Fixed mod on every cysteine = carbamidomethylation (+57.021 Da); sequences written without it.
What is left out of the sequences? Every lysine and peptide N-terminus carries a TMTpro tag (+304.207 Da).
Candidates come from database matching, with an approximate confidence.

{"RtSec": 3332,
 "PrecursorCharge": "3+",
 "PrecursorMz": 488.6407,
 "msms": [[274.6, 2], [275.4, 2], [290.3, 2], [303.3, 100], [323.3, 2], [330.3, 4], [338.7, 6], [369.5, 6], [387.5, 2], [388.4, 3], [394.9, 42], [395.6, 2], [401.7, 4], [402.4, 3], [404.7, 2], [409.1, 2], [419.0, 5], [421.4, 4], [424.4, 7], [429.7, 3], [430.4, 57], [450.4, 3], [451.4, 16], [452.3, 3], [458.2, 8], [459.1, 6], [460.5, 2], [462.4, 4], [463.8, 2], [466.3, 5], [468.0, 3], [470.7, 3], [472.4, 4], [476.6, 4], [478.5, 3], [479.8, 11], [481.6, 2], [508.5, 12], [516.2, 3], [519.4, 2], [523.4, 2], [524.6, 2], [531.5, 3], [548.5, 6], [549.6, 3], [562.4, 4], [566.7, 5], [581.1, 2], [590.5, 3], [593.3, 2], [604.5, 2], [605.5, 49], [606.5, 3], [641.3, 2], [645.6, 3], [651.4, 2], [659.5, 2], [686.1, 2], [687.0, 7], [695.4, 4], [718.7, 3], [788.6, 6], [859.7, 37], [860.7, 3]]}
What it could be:
1. LLQEAPGK | very high, 99%
Modified residues: only the fixed ones | Chemical formula: C54[13C]14H116N12[15N]4O18 | Theoretical neutral mass: 1462.9005 Da | Mass error: -0.1 ppm | Explained intensity: 64% | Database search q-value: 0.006 | Source protein: DNA-directed RNA polymerase, mitochondrial (POLRMT, O00411) | Observed mass: 1462.900 Da | Residues whose order the peaks leave open: L1-L2, Q3-E4
Interpreted peaks:
303.3 → y3++
394.9 → b4++
430.4 → b5++
451.4 → y1
452.3 → y1 M+1
508.5 → y2
531.5 → b2
605.5 → y3
606.5 → y3 M+1
788.6 → b4
859.7 → b5
860.7 → b5 M+1

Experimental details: Biological source: Homo sapiens. HEK293T lysate mixed with EGTA, CaCl2, MgCl2 or both, heated 42-62 °C, soluble fraction collected; reduced, alkylated, SP3 cleanup, LysC/trypsin digestion, TMTpro labelling, fractionation; Orbitrap Eclipse LC-MS/MS. Proteins were digested with trypsin. The measurements used Orbitrap Eclipse as the mass spectrometer and CID for fragmentation. MS2 resolution: low (0.5 m/z tolerance).